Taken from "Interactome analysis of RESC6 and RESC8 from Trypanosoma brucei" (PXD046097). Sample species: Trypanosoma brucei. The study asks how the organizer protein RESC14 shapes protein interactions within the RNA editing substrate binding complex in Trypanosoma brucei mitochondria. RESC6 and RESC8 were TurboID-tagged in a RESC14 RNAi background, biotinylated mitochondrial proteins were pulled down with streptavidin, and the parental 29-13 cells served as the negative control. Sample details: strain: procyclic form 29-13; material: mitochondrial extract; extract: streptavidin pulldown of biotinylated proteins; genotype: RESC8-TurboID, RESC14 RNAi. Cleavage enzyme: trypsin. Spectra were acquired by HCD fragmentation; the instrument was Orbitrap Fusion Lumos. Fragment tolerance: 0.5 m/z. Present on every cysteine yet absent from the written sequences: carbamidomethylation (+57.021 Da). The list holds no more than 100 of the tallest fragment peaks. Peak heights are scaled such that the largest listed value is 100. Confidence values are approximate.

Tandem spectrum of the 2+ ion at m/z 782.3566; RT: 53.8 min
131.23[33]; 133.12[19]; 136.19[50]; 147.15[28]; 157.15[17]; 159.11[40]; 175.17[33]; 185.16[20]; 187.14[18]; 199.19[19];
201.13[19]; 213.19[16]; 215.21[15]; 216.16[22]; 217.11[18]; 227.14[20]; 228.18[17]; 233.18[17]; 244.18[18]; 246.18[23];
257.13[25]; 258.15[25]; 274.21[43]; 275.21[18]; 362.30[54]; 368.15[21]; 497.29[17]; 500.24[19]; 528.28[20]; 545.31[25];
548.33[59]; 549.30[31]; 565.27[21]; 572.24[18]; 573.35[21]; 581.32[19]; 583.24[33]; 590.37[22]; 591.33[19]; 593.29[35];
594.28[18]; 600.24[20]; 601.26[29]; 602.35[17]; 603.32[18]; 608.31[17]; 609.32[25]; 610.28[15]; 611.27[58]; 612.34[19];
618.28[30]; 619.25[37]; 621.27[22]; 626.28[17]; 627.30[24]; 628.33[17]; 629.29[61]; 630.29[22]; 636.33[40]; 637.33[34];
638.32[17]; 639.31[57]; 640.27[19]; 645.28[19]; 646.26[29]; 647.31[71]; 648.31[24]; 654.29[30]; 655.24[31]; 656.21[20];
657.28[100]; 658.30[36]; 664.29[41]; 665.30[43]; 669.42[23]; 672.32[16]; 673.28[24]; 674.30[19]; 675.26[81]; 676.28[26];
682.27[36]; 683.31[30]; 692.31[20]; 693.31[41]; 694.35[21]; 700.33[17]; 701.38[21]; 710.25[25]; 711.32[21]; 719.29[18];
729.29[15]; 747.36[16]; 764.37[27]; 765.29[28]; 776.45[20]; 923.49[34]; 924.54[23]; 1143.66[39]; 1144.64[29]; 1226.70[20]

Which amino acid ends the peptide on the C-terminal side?
Lysine (K)

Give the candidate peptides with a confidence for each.
LCM[+15.9949]GYFEVWSQK - 99%

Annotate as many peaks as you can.
136.19	immonium Y
147.15	y1
159.11	immonium W
246.18	a2
257.13	y2-H2O or b2-NH3
274.21	b2
275.21	y2
362.30	y3
548.33	y4
647.31	y5
648.31	y5 iso1
776.45	y6
923.49	y7
924.54	y7 iso1
1143.66	y9
1144.64	y9 iso1

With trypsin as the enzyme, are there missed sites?
No missed cleavages.

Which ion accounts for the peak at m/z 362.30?
m/z 362.30 corresponds to y3, i.e. the last 3 residues (SQK), charge 1+.

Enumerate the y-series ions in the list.
y1, y2, y3, y4, y5, y6, y7 and y9.